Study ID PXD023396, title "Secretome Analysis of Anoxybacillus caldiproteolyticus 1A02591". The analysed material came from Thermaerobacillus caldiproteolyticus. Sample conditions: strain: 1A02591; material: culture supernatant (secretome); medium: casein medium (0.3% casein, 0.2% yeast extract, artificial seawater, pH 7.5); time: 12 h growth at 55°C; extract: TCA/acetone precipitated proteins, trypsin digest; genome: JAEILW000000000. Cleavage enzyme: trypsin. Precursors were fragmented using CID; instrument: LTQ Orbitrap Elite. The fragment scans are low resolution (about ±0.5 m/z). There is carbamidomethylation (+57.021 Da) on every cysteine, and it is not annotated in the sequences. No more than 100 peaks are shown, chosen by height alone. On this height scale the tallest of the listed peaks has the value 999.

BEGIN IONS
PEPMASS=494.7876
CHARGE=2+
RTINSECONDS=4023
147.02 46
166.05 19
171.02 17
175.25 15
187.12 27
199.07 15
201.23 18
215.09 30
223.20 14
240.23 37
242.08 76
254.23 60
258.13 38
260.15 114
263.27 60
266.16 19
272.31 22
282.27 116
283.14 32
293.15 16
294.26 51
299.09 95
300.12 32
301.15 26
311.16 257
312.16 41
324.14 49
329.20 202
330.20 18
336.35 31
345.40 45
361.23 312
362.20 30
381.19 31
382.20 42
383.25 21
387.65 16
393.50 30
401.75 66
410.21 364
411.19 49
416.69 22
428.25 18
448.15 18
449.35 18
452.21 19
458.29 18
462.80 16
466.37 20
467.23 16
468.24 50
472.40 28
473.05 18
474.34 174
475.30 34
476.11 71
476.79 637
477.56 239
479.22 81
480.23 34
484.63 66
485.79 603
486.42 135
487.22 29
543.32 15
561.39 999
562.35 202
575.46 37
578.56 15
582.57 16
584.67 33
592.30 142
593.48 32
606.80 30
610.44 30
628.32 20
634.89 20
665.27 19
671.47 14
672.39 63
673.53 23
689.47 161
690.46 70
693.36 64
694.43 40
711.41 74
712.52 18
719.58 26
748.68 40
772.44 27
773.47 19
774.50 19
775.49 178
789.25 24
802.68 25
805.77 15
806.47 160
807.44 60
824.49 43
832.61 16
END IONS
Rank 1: EGLQSLTLK
Confidence: 0.99
Could also be: none in contention
Modified residues: none; Monoisotopic mass: 987.5601 Da; Intensity explained: 45%; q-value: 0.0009; Organism: Thermaerobacillus caldiproteolyticus
Identified fragments: 147.02 y1 | 260.15 y2 | 361.23 y3 | 474.34 y4 | 561.39 y5 | 689.47 y6 | 187.12 b2 | 672.39 y6-17 | 282.27 b3-18 | 410.21 b4-18 | 711.41 b7-18 | 824.49 b8-18 | 485.79 precursor-18^2 | 362.20 y3 M+1 | 475.30 y4 M+1 | 562.35 y5 M+1 | 673.53 y6-17 M+1 | 690.46 y6 M+1 | 712.52 b7-18 M+1